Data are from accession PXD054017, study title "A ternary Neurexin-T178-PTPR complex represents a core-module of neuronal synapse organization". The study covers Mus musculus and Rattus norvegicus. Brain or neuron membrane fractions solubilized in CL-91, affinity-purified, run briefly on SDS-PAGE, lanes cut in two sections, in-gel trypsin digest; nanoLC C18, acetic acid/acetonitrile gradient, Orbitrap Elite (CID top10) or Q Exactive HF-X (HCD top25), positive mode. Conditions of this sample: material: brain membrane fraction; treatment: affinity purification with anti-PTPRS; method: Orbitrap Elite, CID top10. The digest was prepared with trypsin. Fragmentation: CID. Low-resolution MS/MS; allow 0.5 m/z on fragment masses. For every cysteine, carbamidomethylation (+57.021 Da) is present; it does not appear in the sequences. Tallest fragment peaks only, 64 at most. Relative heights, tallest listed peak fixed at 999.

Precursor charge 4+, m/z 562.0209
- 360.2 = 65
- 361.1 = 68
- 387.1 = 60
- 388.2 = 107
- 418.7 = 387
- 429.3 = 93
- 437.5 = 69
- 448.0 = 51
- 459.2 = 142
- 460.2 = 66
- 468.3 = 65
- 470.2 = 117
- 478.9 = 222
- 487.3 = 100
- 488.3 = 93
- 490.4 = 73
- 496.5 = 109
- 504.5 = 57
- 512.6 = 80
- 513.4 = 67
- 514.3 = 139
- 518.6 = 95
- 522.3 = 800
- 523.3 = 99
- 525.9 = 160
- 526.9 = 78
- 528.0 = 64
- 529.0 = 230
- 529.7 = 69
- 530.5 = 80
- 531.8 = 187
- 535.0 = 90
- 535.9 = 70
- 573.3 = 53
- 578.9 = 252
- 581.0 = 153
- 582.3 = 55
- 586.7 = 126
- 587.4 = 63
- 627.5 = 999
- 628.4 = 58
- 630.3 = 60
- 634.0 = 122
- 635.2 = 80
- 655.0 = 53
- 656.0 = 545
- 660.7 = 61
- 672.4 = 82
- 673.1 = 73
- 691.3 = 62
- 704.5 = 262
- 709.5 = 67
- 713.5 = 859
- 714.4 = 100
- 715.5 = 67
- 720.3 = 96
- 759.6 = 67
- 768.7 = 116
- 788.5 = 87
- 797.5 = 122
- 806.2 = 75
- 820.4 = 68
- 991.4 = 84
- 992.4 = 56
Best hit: TKEQFGQ[Deamidated]DGPITVHCSAGVGR
Match probability: 0.55
Competing matches: TKEQ[Deamidated]FGQDGPITVHCSAGVGR [0.35]
Observed mass: 2244.054 Da
Assigned peaks for the first candidate:
- 388.2: y4
- 459.2: y5
- 522.3: y10++
- 578.9: y11++
- 627.5: y12++
- 418.7: y12+++
- 656.0: y13++
- 713.5: y14++
- 487.3: b4
- 691.3: b6
- 820.4: b7
- 704.5: y14-H2O++
- 797.5: y16-H2O++